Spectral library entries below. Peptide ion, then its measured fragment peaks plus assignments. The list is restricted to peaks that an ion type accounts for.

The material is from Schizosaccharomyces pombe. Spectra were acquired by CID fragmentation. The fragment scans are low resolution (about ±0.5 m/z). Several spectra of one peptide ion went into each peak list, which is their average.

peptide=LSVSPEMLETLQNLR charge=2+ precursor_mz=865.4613
1343.6 [100] <y11>;
672.5 [68] <y11 2+>;
744.4 [68] <y6 or b7>;
530.3 [54] <y4>;
1344.6 [49] <y11 13C>;
715.9 [45] <y12 2+>;
986.4 [44] <y8 or b9>;
643.4 [28] <y5>;
765.4 [26] <y13 2+>;
1430.5 [25] <y12>;
1117.6 [23] <y9>;
402.3 [21] <y3>;
1431.6 [13] <y12 13C>;
808.9 [13] <y14 2+>;
1118.6 [12] <y9 13C>;
1200.4 [12] <b11>;
1537.8 [11] <b14-H2O>;
531.4 [10] <y4 13C>;
387.1 [10] <b4>;
1246.5 [9] <y10>
P(correct): 99%